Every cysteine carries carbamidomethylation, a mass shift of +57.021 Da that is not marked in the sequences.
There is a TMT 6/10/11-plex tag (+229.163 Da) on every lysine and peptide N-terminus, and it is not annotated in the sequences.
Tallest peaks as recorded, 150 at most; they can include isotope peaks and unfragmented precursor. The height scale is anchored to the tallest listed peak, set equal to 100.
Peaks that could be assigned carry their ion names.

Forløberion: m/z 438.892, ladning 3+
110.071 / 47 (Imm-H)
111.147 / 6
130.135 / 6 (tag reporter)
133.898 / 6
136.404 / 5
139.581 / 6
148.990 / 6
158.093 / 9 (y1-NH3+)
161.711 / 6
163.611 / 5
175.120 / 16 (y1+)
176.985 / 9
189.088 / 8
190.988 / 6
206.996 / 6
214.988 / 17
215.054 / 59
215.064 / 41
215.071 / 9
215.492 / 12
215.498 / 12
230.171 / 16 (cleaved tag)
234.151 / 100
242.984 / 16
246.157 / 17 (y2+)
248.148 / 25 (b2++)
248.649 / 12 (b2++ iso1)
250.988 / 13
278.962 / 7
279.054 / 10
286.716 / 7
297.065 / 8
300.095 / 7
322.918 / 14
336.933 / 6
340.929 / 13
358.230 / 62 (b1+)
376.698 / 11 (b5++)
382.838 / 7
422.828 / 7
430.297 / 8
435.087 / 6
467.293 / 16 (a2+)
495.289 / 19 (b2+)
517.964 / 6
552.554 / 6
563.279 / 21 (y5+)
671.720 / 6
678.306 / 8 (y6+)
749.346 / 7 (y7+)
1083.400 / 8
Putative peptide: QHAADTSEAR
Estimated confidence: secure
Close rivals: none in contention
Mods: only the fixed ones
Elemental formula: C50[13C]4H88N17[15N]O20
Calculated monoisotopic mass: 1313.6527 Da
Share of listed intensity explained: 38%
Bonds covered: 7 of 9
Neutral mass: 1313.654 Da

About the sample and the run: Sampled organism(s): Homo sapiens. Recorded for this sample: strain: iPSC line with NKX2-1 GFP and SFTPC tdTomato reporters; material: iPSC-derived alveolar epithelial type 2 cells; genotype: doxycycline-inducible KRAS G12D in AAVS1; extract: whole proteome; tmt mix: doxycycline vs vehicle. Digestion: trypsin. Spectrometer: Q Exactive HF-X. Fragment peaks have been charge-reduced to 1+ wherever their charge could be determined.